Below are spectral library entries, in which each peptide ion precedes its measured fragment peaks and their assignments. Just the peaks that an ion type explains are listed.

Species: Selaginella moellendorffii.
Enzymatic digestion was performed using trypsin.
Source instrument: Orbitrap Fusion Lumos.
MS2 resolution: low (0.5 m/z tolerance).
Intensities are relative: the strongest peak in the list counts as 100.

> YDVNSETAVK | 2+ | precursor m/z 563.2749
251.14 8 a2
279.17 31 b2
317.32 3 y3
350.34 5 a3
378.30 13 b3
418.39 10 y4
474.36 2 b4-H2O
492.38 9 b4
547.52 14 y5
548.53 4 y5 isotope
554.66 84 parent-H2O++
579.43 4 b5
634.54 35 y6
635.45 10 y6 isotope
708.51 3 b6
731.54 7 y7-NH3
748.59 85 y7
749.55 32 y7 isotope
829.61 3 y8-H2O
830.63 7 y8-NH3
831.64 2 y8-NH3 isotope
847.64 100 y8
848.63 42 y8 isotope
862.60 3 b8-H2O
863.59 3 b8-NH3
880.57 5 b8
961.64 6 b9-H2O
962.69 27 y9
963.76 10 y9 isotope
979.68 19 b9
980.67 7 b9 isotope
Match confidence: 0.99